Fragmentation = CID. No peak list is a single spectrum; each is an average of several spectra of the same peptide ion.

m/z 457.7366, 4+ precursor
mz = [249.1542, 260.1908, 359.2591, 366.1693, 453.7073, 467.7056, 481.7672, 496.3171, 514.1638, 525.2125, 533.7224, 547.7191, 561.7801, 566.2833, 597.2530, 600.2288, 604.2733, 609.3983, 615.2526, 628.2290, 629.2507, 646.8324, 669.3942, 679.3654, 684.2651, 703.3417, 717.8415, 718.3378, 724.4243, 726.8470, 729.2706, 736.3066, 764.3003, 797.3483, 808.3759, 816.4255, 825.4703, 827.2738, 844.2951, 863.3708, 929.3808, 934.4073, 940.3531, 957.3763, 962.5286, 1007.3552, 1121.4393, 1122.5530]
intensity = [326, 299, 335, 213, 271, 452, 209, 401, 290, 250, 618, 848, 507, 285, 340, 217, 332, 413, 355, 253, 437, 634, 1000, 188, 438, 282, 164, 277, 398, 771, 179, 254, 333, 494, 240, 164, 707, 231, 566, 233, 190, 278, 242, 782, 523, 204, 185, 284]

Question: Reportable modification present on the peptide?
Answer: Yes, it is modified: carbamidomethylation on C4 and carbamidomethylation on C7.

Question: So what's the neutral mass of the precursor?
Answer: The m/z less the proton mass (1.00728), all multiplied by 4, is 1826.917 Da.

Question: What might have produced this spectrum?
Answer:
* VLYC[Carbamidomethyl]GIC[Carbamidomethyl]HTDLHVIK, very high

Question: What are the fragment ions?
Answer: 260.19 -> y2 +IK; 359.26 -> y3 +V; 496.32 -> y4 +H; 609.40 -> y5 +L; 724.42 -> y6 +D; 825.47 -> y7 +T; 962.53 -> y8 +H; 481.77 -> y8^2; 1122.55 -> y9 +C[Carbamidomethyl]; 561.78 -> y9^2; 646.83 -> y11^2 +GI; 726.85 -> y12^2 +C[Carbamidomethyl]; 808.38 -> y13^2 +Y; 717.84 -> y12-H2O^2; 718.34 -> y12-NH3^2; 366.17 -> DLH internal; 514.16 -> C[Carbamidomethyl]HTD internal